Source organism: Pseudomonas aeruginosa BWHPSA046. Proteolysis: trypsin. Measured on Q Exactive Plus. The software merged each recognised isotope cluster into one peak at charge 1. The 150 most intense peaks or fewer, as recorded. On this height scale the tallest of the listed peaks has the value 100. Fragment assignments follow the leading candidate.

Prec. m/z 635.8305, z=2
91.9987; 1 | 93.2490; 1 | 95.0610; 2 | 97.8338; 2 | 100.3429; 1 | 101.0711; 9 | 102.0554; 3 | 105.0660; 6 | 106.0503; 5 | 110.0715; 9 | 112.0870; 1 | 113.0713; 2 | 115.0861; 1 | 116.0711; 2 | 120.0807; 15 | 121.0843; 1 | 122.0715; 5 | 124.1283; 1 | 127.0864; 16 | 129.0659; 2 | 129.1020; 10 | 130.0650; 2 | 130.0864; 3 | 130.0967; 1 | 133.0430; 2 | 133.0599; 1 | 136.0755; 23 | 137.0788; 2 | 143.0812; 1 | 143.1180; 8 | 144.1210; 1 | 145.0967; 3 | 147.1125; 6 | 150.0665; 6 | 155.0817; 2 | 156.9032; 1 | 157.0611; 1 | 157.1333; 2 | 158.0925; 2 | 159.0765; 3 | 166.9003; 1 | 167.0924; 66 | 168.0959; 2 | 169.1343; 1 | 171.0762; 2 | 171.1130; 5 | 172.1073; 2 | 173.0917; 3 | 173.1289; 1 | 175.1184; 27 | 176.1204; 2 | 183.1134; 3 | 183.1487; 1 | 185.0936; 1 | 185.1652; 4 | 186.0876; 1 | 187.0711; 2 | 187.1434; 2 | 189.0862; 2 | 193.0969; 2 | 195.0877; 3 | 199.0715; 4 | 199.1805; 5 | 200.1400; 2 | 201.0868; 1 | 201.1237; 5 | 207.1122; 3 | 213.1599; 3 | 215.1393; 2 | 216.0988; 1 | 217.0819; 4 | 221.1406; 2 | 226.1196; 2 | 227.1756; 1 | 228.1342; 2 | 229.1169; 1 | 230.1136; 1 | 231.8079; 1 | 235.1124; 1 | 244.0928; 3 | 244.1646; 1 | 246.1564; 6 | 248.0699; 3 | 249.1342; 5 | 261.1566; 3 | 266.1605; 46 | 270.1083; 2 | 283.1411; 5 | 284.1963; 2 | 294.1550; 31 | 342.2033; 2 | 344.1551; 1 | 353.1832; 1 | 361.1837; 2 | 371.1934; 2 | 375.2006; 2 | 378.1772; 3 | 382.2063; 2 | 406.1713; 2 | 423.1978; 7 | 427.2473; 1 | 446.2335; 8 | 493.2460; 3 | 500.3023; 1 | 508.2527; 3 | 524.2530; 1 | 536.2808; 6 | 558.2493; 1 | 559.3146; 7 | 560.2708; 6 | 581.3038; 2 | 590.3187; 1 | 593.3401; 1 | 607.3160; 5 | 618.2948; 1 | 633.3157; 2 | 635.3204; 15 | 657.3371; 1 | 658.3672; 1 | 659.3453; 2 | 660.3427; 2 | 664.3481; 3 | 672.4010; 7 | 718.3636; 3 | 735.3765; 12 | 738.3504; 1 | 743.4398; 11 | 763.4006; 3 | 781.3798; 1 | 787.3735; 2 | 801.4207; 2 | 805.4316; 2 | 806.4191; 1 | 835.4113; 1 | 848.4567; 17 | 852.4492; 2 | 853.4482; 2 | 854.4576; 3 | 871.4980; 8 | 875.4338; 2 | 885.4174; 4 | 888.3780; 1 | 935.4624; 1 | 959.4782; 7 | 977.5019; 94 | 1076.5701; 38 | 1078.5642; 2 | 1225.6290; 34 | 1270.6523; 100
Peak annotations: 175.1184 = y1; 361.1837 = y3; 508.2527 = y4; 607.3160 = y5; 735.3765 = y6; 848.4567 = y7; 977.5019 = y8; 1076.5701 = y9; 294.1550 = b2; 423.1978 = b3; 536.2808 = b4; 763.4006 = b6; 382.2063 = b6²⁺; 158.0925 = y1-NH3; 344.1551 = y3-NH3; 167.0924 = a1; 266.1605 = a2; 1270.6523 = precursor; 159.0765 = internal-AD-CO; 187.0711 = internal-AD; 200.1400 = internal-QV-CO; 201.1237 = internal-VE-CO; 228.1342 = internal-QV; 229.1169 = internal-VE; 342.2033 = internal-VEI; 353.1832 = internal-EIQ-H2O; 371.1934 = internal-EIQ; 375.2006 = internal-QVF; 101.0711 = Imm-Q; 102.0554 = Imm-E; 110.0715 = Imm-H; 112.0870 = Imm-R-NH3; 120.0807 = Imm-F; 121.0843 = Imm-F isotope; 168.0959 = a1 isotope; 176.1204 = y1 isotope
Hits:
1) H(cam)VEIQVFADR (prob. 0.80)
2) (cam)-HVEIQVFADR (prob. 0.10)
Neutral mass: 1269.646 Da